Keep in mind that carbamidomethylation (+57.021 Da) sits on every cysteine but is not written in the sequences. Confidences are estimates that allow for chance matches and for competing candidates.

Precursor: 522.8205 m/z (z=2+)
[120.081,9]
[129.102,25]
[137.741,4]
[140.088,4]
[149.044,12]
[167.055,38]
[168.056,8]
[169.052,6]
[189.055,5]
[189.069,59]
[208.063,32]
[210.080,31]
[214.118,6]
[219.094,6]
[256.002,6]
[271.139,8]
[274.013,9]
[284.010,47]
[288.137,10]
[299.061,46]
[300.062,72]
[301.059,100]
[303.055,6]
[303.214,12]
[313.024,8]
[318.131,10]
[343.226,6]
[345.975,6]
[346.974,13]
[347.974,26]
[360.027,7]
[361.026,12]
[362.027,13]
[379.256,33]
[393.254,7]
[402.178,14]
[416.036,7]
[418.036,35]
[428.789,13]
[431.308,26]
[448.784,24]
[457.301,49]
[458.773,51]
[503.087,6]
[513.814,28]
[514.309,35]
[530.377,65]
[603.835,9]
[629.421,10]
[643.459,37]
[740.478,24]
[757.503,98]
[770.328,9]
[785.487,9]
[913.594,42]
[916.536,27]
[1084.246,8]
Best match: MGVNIVKRK (0.99)
Chemical formula: C45H85N15O11S | Monoisotopic mass: 1043.6274 Da | Precursor mass error: -0.9 ppm | Species: Homo sapiens | Precursor neutral mass: 1043.626 Da | Order not fixed by the main ion series: R8-K9
Annotated peaks:
ion	m/z
y1-H2O	129.10
b2	189.07
int. VN	214.12
int. GVN	271.14
b3	288.14
y2	303.21
y6^2	379.26
b4	402.18
y7^2	428.79
y3	431.31
y8-NH3^2	448.78
y8^2	457.30
p-H2O^2	513.81
p-NH3^2	514.31
y4	530.38
y5	643.46
y6-NH3	740.48
y6	757.50
y8	913.59

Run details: Organism of origin: Homo sapiens. Proteolysis was carried out with trypsin. How were the ions fragmented? By HCD.